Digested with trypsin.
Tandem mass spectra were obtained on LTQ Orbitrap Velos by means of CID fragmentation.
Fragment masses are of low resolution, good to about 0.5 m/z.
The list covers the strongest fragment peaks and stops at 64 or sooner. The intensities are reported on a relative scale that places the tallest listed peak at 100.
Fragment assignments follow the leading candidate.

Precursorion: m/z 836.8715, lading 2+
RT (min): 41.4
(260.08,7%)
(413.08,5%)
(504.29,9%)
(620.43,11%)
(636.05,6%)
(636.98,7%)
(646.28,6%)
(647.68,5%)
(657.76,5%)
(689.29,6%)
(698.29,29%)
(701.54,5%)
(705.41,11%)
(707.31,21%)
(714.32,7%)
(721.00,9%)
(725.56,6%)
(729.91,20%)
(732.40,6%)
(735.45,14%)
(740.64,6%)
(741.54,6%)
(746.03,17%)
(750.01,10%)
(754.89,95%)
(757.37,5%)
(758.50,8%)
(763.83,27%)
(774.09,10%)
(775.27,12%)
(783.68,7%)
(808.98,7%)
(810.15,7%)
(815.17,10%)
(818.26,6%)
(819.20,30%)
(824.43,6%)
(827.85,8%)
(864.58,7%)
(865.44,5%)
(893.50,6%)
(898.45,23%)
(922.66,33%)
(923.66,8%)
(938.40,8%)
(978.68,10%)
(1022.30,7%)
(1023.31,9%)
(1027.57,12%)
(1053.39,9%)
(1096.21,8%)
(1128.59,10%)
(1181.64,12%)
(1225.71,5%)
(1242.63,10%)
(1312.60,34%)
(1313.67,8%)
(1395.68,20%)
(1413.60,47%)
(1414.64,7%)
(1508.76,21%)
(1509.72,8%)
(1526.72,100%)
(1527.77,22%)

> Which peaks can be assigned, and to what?
260.08: y(2)
620.43: y(5)
735.45: y(6)
898.45: y(7)
1027.57: y(8)
1128.59: y(9)
1242.63: y(10)
729.91: y(12)++
646.28: b(6)
775.27: b(7)
938.40: b(8)
1053.39: b(9)
1181.64: b(10)
1312.60: b(11)
1413.60: b(12)
707.31: b(12)++
1526.72: b(13)
763.83: b(13)++
1225.71: y(10)-NH3
721.00: y(12)-H2O++
413.08: b(4)-H2O
757.37: b(7)-H2O
1395.68: b(12)-H2O
1508.76: b(13)-H2O
754.89: b(13)-H2O++
827.85: precursor-H2O++
1313.67: b(11) 13C
1414.64: b(12) 13C
1527.77: b(13) 13C

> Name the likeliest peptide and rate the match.
  DVSENTEYDKMTIQ	secure, 99%

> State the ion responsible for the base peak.
For m/z 1526.72, the assignment is b(13): the first 13 residues (DVSENTEYDKMTI), charge 1+.

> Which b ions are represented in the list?
b6, b7, b8, b9, b10, b11, b12 and b13.